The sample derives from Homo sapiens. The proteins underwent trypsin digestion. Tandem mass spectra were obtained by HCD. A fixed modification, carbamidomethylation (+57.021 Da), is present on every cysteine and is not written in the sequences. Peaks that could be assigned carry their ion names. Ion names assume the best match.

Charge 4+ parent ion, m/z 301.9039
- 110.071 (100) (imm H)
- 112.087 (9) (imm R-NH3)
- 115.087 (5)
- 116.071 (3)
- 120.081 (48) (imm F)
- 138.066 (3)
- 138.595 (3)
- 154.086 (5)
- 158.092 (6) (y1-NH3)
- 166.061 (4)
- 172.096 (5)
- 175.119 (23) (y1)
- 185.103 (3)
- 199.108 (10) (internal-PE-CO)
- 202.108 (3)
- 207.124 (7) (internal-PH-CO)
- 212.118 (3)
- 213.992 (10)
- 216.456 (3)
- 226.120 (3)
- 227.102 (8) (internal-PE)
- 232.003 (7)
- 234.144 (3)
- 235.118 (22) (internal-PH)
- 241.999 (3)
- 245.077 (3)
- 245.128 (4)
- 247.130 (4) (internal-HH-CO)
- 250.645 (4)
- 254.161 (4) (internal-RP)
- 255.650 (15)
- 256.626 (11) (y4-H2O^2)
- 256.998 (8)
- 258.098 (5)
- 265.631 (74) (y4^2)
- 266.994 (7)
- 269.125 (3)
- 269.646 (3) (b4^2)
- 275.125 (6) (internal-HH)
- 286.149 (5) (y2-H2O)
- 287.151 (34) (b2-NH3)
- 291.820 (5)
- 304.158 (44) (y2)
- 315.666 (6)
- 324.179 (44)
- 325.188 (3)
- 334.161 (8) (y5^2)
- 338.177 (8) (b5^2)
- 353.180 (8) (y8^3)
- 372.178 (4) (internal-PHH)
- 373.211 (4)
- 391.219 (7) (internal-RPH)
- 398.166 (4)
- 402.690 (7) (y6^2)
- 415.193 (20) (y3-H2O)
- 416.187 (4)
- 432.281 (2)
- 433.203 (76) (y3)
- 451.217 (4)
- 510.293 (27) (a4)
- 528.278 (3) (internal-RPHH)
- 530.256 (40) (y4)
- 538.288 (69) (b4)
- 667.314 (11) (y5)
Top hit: FRPHHPEER, very high, 99%
Modified residues: none
Formula: C53H77N19O14
Error: -2.7 ppm
Share of listed intensity explained: 79%
Backbone bonds with an ion: 7 of 8
Species: Homo sapiens
Order not shown by the fragments: R2-P3